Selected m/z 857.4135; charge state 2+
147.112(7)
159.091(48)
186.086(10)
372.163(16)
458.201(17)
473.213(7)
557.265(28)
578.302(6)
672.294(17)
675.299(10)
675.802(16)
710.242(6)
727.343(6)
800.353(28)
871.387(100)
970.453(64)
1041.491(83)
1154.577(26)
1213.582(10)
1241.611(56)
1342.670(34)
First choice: ANWTSLAVAQDVN[Ammonia-loss]GER
Estimated probability: 0.70
Alternatives: another sequence or form (0.30)
Neutral mass: 1712.812 Da
Peak labels: 871.39 y(8) | 1041.49 y(10) | 970.45 y(9) | 1241.61 y(12) | 159.09 Imm-W | 1342.67 y(13) | 557.27 y(5) | 800.35 y(7) | 1154.58 y(11) | 458.20 y(4) | 672.29 y(6) | 372.16 b(3) | 186.09 b(2) | 473.21 b(4) | 727.34 b(7)-NH3

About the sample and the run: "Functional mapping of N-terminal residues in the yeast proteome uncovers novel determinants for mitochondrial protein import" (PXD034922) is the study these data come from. The sample was obtained from Saccharomyces cerevisiae. Sample details: strain: BY4741; material: cells; genotype: ARD1-protein A tagged; treatment: bait Ard1p (NatA); extract: IgG affinity purification of translating ribosomes (sel-TRAP). For digestion, trypsin was used. Instrument used: Q Exactive. Fragmentation used: HCD.